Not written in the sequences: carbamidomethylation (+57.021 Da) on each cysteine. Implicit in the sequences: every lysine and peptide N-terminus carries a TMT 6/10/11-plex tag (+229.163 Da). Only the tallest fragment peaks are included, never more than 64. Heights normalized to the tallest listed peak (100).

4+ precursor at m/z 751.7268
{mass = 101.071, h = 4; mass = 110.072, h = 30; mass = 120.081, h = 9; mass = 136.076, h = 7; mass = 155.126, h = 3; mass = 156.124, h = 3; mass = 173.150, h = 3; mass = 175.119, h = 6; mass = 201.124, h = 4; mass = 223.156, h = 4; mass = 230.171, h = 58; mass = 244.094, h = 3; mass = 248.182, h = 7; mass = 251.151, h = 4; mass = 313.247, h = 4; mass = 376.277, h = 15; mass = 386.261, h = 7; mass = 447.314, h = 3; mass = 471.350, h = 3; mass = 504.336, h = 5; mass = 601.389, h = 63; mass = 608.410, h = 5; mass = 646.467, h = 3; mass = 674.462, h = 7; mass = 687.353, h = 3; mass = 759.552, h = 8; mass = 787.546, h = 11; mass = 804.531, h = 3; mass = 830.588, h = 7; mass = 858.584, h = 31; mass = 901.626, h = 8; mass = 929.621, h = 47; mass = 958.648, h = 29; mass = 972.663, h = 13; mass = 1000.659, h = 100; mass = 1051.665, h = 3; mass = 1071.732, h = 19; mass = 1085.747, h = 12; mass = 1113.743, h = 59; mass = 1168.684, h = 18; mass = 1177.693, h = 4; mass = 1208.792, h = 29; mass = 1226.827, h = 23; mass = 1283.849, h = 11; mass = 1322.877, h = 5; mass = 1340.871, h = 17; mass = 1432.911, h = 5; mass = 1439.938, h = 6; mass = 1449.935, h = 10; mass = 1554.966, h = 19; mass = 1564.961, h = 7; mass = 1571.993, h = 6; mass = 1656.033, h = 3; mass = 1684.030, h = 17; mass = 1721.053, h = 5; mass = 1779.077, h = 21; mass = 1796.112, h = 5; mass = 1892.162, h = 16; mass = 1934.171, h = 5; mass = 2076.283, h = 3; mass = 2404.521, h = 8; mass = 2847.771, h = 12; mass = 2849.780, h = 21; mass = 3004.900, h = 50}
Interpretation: SKLAAAILGGVDQIHIKPGAK (99%)
Molecular formula: C126[13C]16H243N31[15N]4O34 | Monoisotopic mass: 3002.8780 Da | Precursor mass error: +0.0 ppm | Cleavages seen: 18 of 20 | Organism: Homo sapiens | Neutral mass: 3002.878 Da | Order not fixed by the main ion series: S1-K2, Q13-I14
Peak identities:
376.277  y1
447.314  y2
504.336  y3
601.389  y4
958.648  y5
1071.732  y6
1208.792  y7
1449.935  y9
1564.961  y10
1721.053  y12
674.462  b2
787.546  b3
858.584  b4
929.621  b5
1000.659  b6
1113.743  b7
1226.827  b8
1283.849  b9
1340.871  b10
1439.938  b11
1554.966  b12
1796.112  b14
1432.911  y9-NH3
1779.077  b14-NH3
646.467  a2
759.552  a3
830.588  a4
901.626  a5
972.663  a6
1085.747  a7
223.156  internal IH-CO
244.094  internal DQ
251.151  internal IH
471.350  internal KL
608.410  internal HIK
101.071  Imm-Q
110.072  Imm-H
230.171  intact tag

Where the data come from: The biological source of the sample is Homo sapiens. Proteins were proteolysed with trypsin. Data were collected on Q Exactive HF-X. The peak lists were processed by MaxQuant, which moves fragments of known charge to their 1+ m/z.